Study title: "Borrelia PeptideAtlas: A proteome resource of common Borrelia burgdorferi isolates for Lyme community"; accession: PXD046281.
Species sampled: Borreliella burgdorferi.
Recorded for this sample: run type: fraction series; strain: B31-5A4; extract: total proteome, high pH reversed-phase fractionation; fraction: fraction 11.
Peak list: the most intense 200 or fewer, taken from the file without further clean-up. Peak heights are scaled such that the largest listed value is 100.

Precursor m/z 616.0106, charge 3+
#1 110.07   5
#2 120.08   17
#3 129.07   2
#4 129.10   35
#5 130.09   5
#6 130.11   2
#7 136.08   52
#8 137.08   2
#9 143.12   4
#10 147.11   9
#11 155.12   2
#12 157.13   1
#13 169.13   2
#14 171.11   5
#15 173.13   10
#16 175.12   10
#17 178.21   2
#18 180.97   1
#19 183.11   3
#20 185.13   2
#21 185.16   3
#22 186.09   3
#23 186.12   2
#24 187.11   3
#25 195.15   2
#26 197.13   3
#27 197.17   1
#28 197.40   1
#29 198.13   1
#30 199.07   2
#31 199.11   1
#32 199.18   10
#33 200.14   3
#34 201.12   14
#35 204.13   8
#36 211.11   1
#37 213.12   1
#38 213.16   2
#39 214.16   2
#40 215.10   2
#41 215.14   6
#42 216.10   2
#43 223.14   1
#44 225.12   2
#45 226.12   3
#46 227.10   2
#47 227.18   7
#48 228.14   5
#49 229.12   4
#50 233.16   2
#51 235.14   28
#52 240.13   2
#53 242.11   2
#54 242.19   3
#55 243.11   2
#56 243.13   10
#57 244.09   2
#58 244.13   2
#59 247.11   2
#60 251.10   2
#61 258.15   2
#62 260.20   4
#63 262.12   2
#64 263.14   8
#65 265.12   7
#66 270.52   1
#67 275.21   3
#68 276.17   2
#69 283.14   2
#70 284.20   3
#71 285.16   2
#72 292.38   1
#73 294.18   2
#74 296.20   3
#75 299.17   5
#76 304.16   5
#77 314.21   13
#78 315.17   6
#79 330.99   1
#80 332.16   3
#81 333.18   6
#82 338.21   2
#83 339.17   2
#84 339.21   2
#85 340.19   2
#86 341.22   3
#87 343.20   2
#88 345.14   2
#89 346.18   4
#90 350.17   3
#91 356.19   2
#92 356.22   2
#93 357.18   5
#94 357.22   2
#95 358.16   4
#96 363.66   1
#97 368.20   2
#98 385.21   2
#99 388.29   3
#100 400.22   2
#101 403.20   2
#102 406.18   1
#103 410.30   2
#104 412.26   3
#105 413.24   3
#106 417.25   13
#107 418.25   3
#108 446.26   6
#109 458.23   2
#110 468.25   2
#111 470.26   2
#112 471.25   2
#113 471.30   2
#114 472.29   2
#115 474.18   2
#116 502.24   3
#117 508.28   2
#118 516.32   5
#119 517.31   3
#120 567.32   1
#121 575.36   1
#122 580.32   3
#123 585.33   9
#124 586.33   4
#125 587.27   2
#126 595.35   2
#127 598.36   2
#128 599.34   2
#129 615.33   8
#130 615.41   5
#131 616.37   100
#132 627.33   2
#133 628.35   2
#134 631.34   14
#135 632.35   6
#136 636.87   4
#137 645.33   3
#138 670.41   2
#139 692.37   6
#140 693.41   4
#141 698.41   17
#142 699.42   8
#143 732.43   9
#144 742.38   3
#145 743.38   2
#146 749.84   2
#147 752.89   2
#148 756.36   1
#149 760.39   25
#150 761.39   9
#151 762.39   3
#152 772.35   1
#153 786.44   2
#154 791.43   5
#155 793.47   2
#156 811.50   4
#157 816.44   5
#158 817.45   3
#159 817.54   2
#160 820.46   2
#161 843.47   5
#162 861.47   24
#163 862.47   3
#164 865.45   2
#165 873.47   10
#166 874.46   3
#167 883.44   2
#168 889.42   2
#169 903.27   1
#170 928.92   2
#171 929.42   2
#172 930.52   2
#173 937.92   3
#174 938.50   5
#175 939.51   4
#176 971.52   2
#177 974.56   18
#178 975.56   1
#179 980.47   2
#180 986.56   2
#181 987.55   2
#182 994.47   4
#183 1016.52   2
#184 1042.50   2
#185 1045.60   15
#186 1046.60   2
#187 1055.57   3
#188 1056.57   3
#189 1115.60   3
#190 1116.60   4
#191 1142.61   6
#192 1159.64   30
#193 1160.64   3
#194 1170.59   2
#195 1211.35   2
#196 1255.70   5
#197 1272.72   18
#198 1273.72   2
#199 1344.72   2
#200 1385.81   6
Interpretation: ILNYKDLLLEN(deam)ILN(deam)R
Confidence: 0.90
Other contenders: none found
PTMs: deamidation on N11 and deamidation on N14
Molecular formula: C84H140N20O26
Calculated mass: 1845.0248 Da
Error: -8.0 ppm
Intensity explained: 19%
Observed mass: 1845.010 Da
Residues the ladder does not order: Y4-L7, I12-N14
Marked peaks: y1 at 175.12 | y4 at 516.32 | y5 at 631.34 | y6 at 760.39 | y7 at 873.47 | y8 at 986.56 | b2 at 227.18 | b3 at 341.22 | y6-H2O at 742.38 | b7-NH3 at 843.47 | a2 at 199.18 | int. LLE-H2O at 338.21 | int. LLE at 356.22 | int. KDL at 357.22 | int. LEN(deam) at 358.16 | int. LLEN(deam) at 471.25 | Imm-Y at 136.08 | Imm-Y M+1 at 137.08 | y4 M+1 at 517.31 | y5 M+1 at 632.35 | y6-H2O M+1 at 743.38 | y6 M+1 at 761.39 | y6 M+2 at 762.39 | y7 M+1 at 874.46 | y8 M+1 at 987.55